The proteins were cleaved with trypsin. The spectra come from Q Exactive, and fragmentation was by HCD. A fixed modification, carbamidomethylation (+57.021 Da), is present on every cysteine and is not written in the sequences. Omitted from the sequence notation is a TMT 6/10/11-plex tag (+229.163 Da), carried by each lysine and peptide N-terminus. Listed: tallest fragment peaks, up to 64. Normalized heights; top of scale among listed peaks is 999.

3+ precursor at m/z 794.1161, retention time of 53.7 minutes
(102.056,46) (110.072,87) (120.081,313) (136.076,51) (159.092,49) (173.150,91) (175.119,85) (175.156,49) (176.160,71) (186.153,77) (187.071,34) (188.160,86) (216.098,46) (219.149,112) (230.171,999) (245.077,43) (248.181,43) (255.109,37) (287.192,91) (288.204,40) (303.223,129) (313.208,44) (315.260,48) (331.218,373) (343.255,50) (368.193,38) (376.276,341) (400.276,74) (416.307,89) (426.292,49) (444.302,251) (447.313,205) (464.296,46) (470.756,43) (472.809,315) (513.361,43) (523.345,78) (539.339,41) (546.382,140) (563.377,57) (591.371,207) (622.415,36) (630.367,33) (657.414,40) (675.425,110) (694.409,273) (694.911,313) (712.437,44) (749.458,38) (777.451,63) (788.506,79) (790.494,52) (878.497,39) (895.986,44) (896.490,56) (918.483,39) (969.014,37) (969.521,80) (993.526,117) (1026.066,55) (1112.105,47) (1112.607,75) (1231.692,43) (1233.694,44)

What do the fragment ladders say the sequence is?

The neutral mass of the precursor (m/z 794.1161, 3+) is 2379.326 Da.

Reading from the C-terminal end, the y series starts at water plus a proton (19.018):
y1 376.276: +357.258 = K(+229.16)
y2 447.313: +71.037 = A
y3 546.382: +99.069 = V
y4 675.425: +129.043 = E
y5 788.506: +113.081 = L/I
Mass difference, last y ion to MH+: 1591.83 = a gap that this step does not resolve

Reading the b ions from the N-terminus, with a proton (1.007) as the start:
b1 331.218: +330.211 = T with the terminal +229.16
b2 444.302: +113.084 = L/I
b3 591.371: +147.069 = F
b4 777.451: +186.080 = W
b5 878.497: +101.046 = T
b6 993.526: +115.029 = D

Across the two ladders, b 993.526 to the complement of y 788.506: 599.31 = a gap that this step does not resolve

The steps fix TLFWTD<599.31>LEVAK, where a mass stands for residues that they leave open. L = Leu or Ile.

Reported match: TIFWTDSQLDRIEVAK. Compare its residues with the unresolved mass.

SQLDR accounts for the 599.31 gap (calc. 599.303).
Whole peptide: calculated 2379.320 Da, measured 2379.326.

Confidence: 99%
Interpreted peaks: 102.056 [immonium E], 120.081 [immonium F], 159.092 [immonium W], 216.098 [internal SQ], 230.171 [cleaved tag], 303.223 [a1+], 331.218 [b1+], 376.276 [y1+], 416.307 [a2+], 426.292 [b2-H2O+], 444.302 [b2+], 447.313 [y2+], 464.296 [y6-NH3++], 472.809 [y6++], 546.382 [y3+], 563.377 [a3+], 591.371 [b3+], 657.414 [y4-H2O+], 675.425 [y4+], 694.409 [y10++], 694.911 [y10++ 13C], 749.458 [a4+], 777.451 [b4+], 788.506 [y5+], 878.497 [b5+], 969.014 [y14++], 969.521 [y14++ 13C], 993.526 [b6+]